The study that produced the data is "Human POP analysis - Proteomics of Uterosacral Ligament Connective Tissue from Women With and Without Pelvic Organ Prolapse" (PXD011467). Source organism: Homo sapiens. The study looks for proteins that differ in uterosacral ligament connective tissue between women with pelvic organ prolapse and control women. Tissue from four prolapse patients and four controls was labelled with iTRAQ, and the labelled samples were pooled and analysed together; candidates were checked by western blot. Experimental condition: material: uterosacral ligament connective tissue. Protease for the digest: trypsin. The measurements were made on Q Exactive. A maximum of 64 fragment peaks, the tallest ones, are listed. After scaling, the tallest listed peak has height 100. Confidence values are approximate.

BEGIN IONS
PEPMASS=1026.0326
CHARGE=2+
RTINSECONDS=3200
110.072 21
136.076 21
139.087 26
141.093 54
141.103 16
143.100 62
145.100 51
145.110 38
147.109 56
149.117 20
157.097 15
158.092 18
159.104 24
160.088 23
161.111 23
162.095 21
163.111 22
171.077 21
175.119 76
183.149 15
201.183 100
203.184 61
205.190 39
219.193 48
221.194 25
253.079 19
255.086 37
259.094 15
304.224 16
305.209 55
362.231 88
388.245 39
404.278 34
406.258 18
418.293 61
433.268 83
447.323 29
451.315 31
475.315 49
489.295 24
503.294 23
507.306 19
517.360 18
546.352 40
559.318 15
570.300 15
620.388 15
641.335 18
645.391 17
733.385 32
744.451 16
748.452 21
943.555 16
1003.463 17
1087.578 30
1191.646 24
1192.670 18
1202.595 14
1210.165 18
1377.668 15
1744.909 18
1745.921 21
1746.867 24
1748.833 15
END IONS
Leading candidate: [iTRAQ8plex]-QIQEEITGN[Deamidated]TEALSGR
Probability: 0.40
Other candidates: [iTRAQ8plex]-QIQEEITGNTEALSGR with an M+1 precursor, 0.15; [iTRAQ8plex]-QIQ[Deamidated]EEITGNTEALSGR, 0.05
Neutral mass: 2050.051 Da
Peak labels (top candidate):
158.092,y1-NH3
175.119,y1
433.268,b1
503.294,y5
546.352,b2
733.385,y7
1377.668,y13